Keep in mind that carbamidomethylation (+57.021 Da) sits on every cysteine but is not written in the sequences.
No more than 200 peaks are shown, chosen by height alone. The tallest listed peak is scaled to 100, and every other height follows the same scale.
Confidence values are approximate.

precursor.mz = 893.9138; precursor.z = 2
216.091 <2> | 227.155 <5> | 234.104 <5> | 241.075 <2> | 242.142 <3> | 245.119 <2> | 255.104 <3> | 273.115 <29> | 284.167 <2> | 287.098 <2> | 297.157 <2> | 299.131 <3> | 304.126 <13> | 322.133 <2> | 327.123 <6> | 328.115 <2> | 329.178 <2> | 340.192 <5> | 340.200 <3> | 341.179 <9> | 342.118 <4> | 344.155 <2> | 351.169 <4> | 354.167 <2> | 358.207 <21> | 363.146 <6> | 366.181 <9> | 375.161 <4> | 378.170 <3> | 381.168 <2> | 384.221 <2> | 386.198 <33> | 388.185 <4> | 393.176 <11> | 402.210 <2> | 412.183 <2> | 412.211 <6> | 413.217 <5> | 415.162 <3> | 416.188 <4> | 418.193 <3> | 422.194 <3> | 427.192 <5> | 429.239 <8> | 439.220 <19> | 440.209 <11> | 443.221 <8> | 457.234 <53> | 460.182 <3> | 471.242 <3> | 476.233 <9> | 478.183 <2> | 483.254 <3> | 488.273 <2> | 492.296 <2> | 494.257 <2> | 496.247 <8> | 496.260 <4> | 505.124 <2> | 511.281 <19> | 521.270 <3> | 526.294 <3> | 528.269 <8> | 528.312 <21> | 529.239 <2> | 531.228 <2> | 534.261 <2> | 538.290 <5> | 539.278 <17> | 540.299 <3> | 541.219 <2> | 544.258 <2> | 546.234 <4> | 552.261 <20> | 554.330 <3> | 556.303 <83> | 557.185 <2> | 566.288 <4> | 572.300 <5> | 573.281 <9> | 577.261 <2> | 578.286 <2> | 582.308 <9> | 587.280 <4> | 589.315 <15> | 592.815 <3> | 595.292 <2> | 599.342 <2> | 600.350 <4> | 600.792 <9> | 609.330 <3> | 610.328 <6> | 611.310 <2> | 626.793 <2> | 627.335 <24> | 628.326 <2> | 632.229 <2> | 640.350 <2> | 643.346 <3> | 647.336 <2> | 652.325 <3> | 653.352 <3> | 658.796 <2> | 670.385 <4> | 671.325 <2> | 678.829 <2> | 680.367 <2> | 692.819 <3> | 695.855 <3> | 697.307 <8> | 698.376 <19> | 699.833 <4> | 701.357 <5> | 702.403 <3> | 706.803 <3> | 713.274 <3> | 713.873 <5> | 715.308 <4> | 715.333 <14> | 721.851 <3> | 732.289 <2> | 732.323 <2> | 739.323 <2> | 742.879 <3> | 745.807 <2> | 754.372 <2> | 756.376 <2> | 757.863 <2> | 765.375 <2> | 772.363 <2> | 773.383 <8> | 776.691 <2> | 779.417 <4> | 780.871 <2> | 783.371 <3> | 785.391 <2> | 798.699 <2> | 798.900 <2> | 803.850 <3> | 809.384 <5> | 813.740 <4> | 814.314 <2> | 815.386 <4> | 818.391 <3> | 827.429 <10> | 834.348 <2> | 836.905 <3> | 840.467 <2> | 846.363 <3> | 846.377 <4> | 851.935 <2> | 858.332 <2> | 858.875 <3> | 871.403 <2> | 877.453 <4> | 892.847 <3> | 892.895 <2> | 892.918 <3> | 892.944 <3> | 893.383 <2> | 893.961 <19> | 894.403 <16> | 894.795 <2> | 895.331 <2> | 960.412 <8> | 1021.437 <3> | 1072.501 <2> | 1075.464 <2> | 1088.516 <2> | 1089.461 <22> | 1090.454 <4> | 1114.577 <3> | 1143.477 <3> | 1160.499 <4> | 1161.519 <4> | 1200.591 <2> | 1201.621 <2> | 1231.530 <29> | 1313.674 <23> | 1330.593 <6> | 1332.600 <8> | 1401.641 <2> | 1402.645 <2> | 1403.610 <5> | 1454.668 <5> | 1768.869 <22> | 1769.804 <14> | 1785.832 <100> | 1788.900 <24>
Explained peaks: {"552.261": "y_4", "715.333": "y_5 +Y", "846.377": "y_6 +M", "960.412": "y_7 +N", "1089.461": "y_8 +E", "1160.499": "y_9 +A", "1231.530": "y_10 +A", "1330.593": "y_11 +V", "1401.641": "y_12 +A", "757.863": "y_13 2+ +I", "273.115": "b_3 +GTN", "386.198": "b_4 +I", "457.234": "b_5 +A", "556.303": "b_6 +V", "627.335": "b_7 +A", "698.376": "b_8 +A", "827.429": "b_9 +E", "1072.501": "b_11 +NM", "534.261": "y_4-H2O", "697.307": "y_5-H2O", "1143.477": "y_9-NH3", "692.819": "y_12-NH3 2+", "255.104": "b_3-H2O", "439.220": "b_5-H2O", "440.209": "b_5-NH3", "538.290": "b_6-H2O", "539.278": "b_6-NH3", "609.330": "b_7-H2O", "610.328": "b_7-NH3", "680.367": "b_8-H2O", "245.119": "a_3", "358.207": "a_4", "528.312": "a_6", "670.385": "a_8", "329.178": "int TNI", "1090.454": "y_8 isotope", "1402.645": "y_12 isotope"}
Candidate: GTNIAVAAENMYFEEK
Probability correct: 99%
Other contenders: none
Formula: C78H119N19O27S; Calculated mass: 1785.8244 Da; Precursor error: -6.3 ppm; Matched intensity: 40%; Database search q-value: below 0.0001; Measured neutral mass: 1785.813 Da

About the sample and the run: The peptides result from digestion with trypsin.